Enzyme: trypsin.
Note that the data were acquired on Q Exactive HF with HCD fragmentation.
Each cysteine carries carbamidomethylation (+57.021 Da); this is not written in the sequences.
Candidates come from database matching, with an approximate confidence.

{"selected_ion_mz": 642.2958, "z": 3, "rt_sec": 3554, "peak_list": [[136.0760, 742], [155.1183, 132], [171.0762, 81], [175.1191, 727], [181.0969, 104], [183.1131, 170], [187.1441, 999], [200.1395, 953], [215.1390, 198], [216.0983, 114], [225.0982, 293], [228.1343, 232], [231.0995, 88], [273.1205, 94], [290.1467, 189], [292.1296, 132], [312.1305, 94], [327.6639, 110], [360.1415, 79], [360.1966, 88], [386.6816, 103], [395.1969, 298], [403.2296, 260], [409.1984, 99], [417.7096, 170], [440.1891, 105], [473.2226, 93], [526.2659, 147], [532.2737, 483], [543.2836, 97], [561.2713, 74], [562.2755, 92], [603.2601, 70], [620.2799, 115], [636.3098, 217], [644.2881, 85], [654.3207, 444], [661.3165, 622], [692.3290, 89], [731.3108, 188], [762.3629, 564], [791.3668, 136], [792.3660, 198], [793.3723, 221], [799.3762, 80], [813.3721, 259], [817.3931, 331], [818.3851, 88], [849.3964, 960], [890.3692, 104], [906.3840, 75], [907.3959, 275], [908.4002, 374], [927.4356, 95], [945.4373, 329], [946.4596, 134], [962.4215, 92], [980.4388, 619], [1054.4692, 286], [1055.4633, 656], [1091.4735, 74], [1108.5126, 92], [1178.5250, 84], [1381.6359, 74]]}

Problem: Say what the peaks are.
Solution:
175.1191 → y1+ +R
290.1467 → y2+ +D
403.2296 → y3+ +I
532.2737 → y4+ +E
661.3165 → y5+ +E
762.3629 → y6+ +T
849.3964 → y7+ +S
980.4388 → y8+ +M
215.1390 → b2+ +TI
526.2659 → b5+ +SHS
654.3207 → b6+ +Q
327.6639 → b6++
817.3931 → b7+ +Y
409.1984 → b7++
945.4373 → b8+ +Q
473.2226 → b8++
273.1205 → y2-NH3+
644.2881 → y5-NH3+
962.4215 → y8-H2O+
1091.4735 → y9-NH3+
636.3098 → b6-H2O+
799.3762 → b7-H2O+
927.4356 → b8-H2O+
187.1441 → a2+
216.0983 → int(SQ)
225.0982 → int(SH)
231.0995 → int(TE)
292.1296 → int(QY)
312.1305 → int(SHS)
360.1415 → int(TEE)
440.1891 → int(SHSQ)
136.0760 → Y immonium

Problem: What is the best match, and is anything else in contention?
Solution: TISHSQYQMSTEEIDR
Conf.: 0.99
Close rivals: none close

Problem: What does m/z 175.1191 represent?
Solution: The ion observed at m/z 175.1191 is y1+. It represents the last residue (R), charge 1+.